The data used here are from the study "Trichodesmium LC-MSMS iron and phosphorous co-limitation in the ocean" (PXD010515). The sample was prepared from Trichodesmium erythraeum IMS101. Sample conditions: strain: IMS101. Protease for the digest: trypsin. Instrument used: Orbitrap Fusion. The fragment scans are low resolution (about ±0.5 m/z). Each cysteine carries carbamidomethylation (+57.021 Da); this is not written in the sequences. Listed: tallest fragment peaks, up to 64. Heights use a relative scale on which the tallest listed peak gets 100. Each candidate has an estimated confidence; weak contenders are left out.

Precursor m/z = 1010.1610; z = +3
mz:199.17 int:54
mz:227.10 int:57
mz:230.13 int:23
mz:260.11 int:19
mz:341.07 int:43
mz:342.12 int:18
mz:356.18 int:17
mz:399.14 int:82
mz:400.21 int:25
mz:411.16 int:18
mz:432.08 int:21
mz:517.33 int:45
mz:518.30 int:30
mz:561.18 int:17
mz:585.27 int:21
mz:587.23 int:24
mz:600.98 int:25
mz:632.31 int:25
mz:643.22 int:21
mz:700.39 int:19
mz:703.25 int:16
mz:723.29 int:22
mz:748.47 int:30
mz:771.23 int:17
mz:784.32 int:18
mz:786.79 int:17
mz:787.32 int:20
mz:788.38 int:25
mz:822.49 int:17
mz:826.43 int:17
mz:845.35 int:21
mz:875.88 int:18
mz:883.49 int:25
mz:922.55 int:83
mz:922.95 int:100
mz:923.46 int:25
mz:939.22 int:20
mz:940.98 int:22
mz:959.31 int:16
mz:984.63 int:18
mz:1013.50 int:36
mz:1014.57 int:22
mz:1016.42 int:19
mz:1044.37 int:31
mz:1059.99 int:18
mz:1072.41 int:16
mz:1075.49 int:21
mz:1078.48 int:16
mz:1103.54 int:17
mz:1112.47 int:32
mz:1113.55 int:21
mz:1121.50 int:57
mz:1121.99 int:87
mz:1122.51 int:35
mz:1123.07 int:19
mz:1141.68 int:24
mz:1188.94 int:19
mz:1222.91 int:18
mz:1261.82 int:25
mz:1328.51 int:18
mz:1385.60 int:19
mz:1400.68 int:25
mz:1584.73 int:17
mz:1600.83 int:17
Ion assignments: 260.11 -> y2 +LK | 517.33 -> y5 +GSL | 632.31 -> y6 +N[Deamidated] | 1013.50 -> y9 +RPQ | 700.39 -> y13++ | 922.95 -> y17++ | 1121.99 -> y21++ | 1222.91 -> y23++ +SD | 227.10 -> b2 +LL | 356.18 -> b3 +E | 585.27 -> b5 +ND | 787.32 -> b7 +SD | 1385.60 -> b26++ | 199.17 -> a2 | 1014.57 -> y9 isotope
Rank 1: LLENDSDPEGDPFSISAIDRPQN[Deamidated]GSLLK
P(correct): 0.85
Mods: deamidation on N23 | Share of listed intensity explained: 31% | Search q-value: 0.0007 | Protein match: Hemolysin-type calcium-binding region (Tery_4191, Q10X29) | Residues: 435-462 | Protein's organism: Trichodesmium erythraeum | Neutral mass: 3027.461 Da | Order not shown by the fragments: N4-D5, S6-D7, P8-D11, P12-I15, S16-D19, R20-Q22, G24-L26, L27-K28